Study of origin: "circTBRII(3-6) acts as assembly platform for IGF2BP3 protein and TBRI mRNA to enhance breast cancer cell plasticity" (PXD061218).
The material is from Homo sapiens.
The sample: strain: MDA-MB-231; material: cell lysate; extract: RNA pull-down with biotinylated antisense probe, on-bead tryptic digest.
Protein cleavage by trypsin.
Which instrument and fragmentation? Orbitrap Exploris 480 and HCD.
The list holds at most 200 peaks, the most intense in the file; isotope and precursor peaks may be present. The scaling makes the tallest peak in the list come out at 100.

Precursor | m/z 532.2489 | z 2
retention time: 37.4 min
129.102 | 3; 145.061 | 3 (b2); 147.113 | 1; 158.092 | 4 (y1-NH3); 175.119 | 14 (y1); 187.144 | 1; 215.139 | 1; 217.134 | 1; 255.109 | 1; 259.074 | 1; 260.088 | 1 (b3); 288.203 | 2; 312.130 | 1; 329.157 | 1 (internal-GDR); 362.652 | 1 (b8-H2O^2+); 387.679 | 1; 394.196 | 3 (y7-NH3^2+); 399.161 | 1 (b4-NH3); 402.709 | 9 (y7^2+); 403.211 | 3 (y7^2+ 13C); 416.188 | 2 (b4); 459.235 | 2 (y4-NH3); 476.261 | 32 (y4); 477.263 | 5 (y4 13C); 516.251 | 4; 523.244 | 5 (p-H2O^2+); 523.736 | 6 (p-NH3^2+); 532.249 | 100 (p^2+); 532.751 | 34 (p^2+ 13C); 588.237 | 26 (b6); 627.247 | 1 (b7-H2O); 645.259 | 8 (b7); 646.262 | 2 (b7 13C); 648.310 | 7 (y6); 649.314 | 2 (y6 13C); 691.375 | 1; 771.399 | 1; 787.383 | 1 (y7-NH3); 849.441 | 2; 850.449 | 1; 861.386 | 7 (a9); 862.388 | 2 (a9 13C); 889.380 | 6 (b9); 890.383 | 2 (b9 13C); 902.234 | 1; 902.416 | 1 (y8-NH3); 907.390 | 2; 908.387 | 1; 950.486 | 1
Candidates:
1. SGDRGDGPFR (almost certain)
PTMs: none
Precursor mass error: -1.0 ppm
Share of listed intensity explained: 92%
From protein: X-ray repair cross-complementing protein 5 (XRCC5, P13010)
Residues: 175-184
Residues whose order the peaks leave open: S1-G2, G5-D6, P8-F9